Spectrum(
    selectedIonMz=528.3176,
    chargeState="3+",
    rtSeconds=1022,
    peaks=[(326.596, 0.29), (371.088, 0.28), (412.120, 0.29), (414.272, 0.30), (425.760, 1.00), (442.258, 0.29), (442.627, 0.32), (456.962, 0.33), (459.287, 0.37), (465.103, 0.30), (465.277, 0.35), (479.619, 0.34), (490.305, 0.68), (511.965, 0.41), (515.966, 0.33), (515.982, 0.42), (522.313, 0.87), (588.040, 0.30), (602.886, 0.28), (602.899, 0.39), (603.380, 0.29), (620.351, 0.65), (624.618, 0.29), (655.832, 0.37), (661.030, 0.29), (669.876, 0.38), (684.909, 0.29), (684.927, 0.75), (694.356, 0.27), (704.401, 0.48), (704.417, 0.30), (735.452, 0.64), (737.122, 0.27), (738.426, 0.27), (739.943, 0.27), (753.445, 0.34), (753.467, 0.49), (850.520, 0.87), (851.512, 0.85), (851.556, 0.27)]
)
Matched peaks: 414.272 y4 | 425.760 y8(2+) | 490.305 y13(3+) | 522.313 precursor-H2O(3+) | 602.899 y11(2+) | 620.351 b5 | 753.467 y7 | 850.520 y8
Shortlist: {"NTYKLLPPKNPAVK": "90%"}
Modifications: none | Calculated monoisotopic mass: 1581.9243 Da | Precursor mass error: +4.2 ppm | Matched intensity: 31% | Bonds covered: 6 of 13 | Organism: Mus musculus | Neutral mass: 1581.931 Da | Stretches of unproven order: T2-Y3, K4-L5, P8-N10, P11-K14

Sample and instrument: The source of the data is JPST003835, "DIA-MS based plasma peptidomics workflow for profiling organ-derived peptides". This sample is of Mus musculus origin. Sample details: material: liver; extract: endogenous peptide extract. The peptides were measured without protease digestion. The instrument in this experiment was timsTOF HT.